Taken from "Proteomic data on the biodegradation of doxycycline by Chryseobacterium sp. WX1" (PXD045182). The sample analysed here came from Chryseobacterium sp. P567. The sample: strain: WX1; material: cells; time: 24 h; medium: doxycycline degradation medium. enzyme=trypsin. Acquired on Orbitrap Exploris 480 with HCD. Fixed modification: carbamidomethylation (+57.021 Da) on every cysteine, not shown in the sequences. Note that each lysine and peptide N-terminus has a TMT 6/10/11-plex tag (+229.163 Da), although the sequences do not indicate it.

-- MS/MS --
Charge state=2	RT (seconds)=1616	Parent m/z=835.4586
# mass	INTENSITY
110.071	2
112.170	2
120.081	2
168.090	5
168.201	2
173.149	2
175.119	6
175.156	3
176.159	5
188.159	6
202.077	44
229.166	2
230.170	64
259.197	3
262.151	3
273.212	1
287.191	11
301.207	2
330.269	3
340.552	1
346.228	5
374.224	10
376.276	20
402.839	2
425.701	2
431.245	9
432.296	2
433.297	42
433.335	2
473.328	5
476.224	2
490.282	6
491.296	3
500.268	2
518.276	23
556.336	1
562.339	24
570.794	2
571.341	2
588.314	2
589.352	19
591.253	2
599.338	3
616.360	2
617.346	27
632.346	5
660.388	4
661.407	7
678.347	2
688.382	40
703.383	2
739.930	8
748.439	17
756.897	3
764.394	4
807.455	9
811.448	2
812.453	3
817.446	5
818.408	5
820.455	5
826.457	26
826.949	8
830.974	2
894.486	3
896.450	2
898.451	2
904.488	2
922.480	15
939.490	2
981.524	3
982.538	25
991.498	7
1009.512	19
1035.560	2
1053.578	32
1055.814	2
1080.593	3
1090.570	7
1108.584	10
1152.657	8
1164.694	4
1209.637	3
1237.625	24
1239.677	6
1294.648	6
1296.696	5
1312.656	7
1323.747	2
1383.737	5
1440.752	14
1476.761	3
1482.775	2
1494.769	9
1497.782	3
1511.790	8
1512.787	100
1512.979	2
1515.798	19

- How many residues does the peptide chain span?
  13 residues long.

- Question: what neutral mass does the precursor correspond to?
  Taking the proton mass 1.00728 off the m/z and then multiplying by 2 gives 1668.903 Da.

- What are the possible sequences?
  - GSGSVAFSSVEGK, 99%

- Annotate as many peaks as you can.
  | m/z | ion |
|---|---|
| 120.081 | immonium F |
| 230.170 | whole tag |
| 259.197 | a1 |
| 287.191 | b1 |
| 346.228 | a2 |
| 374.224 | b2 |
| 376.276 | y1 |
| 431.245 | b3 |
| 433.297 | y2 |
| 490.282 | a4 |
| 500.268 | b4-18 |
| 518.276 | b4 |
| 562.339 | y3 |
| 589.352 | a5 |
| 599.338 | b5-18 |
| 617.346 | b5 |
| 660.388 | a6 |
| 661.407 | y4 |
| 688.382 | b6 |
| 748.439 | y5 |
| 817.446 | b7-18 |
| 826.457 | precursor-18^2 |
| 826.949 | precursor-17^2 |
| 894.486 | a8 |
| 922.480 | b8 |
| 981.524 | a9 |
| 982.538 | y7 |
| 991.498 | b9-18 |
| 1009.512 | b9 |
| 1035.560 | y8-18 |
| 1053.578 | y8 |
| 1080.593 | a10 |
| 1090.570 | b10-18 |
| 1108.584 | b10 |
| 1209.637 | a11 |
| 1237.625 | b11 |
| 1239.677 | y10 |
| 1294.648 | b12 |
| 1296.696 | y11 |
| 1383.737 | y12 |

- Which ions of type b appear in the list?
  b1, b2, b3, b4, b5, b6, b8, b9, b10, b11 and b12.

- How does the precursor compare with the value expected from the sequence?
  theoretical_mz=835.4617; error=-3.7 ppm.

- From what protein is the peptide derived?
  MotA/TolQ/ExbB proton channel family protein (EU348_01915, A0A411DHX4, Chryseobacterium indologenes), residues 54 to 66 (not unique: other genes encoding it, 1).